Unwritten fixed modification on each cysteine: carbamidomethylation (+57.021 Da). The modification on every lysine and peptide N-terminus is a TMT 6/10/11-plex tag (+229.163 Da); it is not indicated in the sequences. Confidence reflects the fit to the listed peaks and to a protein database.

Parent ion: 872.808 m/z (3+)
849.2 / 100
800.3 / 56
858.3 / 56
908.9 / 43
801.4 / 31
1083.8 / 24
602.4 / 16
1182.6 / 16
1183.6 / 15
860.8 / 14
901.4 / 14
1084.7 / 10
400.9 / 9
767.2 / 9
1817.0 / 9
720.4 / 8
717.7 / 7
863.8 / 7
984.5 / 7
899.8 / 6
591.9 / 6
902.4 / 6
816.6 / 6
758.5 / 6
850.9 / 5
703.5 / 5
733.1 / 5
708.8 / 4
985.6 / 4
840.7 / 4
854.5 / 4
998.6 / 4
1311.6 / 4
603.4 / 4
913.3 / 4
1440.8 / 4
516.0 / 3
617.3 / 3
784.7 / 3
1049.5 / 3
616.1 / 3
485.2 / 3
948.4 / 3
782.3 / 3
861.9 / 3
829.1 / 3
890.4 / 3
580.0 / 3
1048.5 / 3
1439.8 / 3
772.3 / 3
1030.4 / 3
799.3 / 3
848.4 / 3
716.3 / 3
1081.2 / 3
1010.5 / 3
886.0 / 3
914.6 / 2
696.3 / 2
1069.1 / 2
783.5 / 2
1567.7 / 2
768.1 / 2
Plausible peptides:
#1 AILEGAGQNVEQECSLLAKQ 0.75
Measured neutral mass: 2615.402 Da
Matched peaks:
- b10++, 591.9
- b12++, 720.4
- y11++, 767.2
- b15++, 908.9
- y7+, 1048.5
- b9+, 1083.8
- b9+ 13C, 1084.7
- b10+, 1182.6
- b11+, 1311.6
- b12+, 1439.8

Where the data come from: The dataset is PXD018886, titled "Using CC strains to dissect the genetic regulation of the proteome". Biological source: Mus musculus. Conditions of this sample: material: liver; strain: Collaborative Cross inbred strains (mixed); mixed: 10 Collaborative Cross mice of both sexes plus pooled reference channel. Enzymatic digestion was performed using trypsin. Precursors were fragmented using CID; instrument: Orbitrap Fusion Lumos. Fragment tolerance: 0.5 m/z.